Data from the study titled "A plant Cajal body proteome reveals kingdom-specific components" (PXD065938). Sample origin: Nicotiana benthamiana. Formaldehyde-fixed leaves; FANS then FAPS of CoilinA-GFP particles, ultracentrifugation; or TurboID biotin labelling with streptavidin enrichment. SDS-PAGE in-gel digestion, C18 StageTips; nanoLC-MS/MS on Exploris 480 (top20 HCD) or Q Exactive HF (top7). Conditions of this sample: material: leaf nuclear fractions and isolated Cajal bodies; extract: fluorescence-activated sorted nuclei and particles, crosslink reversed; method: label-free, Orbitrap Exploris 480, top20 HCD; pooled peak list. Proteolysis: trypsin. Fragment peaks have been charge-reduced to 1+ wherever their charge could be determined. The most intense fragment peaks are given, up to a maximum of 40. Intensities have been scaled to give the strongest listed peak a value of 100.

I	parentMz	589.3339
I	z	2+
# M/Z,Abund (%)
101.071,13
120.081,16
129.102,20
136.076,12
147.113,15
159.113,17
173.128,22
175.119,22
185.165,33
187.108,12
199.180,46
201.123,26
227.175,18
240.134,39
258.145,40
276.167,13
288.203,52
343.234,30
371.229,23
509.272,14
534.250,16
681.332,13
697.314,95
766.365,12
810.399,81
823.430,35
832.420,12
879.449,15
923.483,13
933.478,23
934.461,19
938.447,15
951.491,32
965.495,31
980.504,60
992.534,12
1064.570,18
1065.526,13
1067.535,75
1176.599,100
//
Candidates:
* ILQTNVFTGGK (0.99)
Modifications: none | Chemical formula: C53H88N14O16 | Matched intensity: 24% | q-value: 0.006 | Termini: one end was not made by the enzyme | Order not fixed by the main ion series: T4-V6, F7-G10
Ions assigned: {"y1+": 147.113, "y5+": 509.272, "y8+": 823.430, "y9+": 951.491, "y10+": 1064.570, "b2+": 227.175, "y1-H2O+": 129.102, "y2-NH3+": 187.108, "y9-H2O+": 933.478, "y9-NH3+": 934.461, "a2+": 199.180, "Imm-Q": 101.071, "Imm-F": 120.081}